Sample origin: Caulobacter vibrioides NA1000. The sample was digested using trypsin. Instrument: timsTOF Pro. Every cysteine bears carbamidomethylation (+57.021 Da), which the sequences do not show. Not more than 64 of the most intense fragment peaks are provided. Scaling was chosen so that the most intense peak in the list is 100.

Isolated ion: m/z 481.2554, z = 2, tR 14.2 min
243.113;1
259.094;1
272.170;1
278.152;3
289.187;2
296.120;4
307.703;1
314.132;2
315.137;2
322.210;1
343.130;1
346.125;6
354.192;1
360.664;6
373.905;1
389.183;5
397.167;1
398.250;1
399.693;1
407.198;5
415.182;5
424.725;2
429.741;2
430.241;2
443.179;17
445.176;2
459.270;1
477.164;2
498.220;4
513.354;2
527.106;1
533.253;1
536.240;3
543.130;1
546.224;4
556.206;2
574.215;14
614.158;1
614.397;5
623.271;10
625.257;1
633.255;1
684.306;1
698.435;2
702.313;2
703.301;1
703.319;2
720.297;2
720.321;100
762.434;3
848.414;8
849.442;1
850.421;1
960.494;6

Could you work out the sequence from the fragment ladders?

With a charge of 2+, the precursor at m/z 481.2554 amounts to 960.496 Da as a neutral molecule.

y ladder, starting at 19.018 for water plus a proton, read from the C-terminus:
y2 278.152: +259.134 = possibly K + M
y3 407.198: +129.046 = E
y4 536.240: +129.042 = E
y5 623.271: +87.031 = S
y6 720.321: +97.050 = P
y7 848.414: +128.093 = K
The gap from the last y ion to the whole peptide (MH+) is 113.09, which corresponds to L/I

The steps fix LKPSEE[259.134], where a mass stands for residues that they leave open. Mass does not tell L from I, so L stands for either.

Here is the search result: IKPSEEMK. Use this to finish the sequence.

MK weighs 259.135, for the gap of 259.134.
Its calculated mass is 960.495 Da, and the precursor gives 960.496.

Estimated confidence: 0.99
Annotation: 259.094 -> internal-EE, 278.152 -> y2, 314.132 -> internal-PSE, 322.210 -> b3-NH3, 346.125 -> internal-SEE, 360.664 -> y6++, 389.183 -> y3-H2O, 399.693 -> b7-NH3++, 407.198 -> y3, 443.179 -> internal-PSEE, 477.164 -> internal-SEEM, 536.240 -> y4, 574.215 -> internal-PSEEM, 623.271 -> y5, 702.313 -> y6-H2O, 703.301 -> y6-NH3, 720.321 -> y6, 848.414 -> y7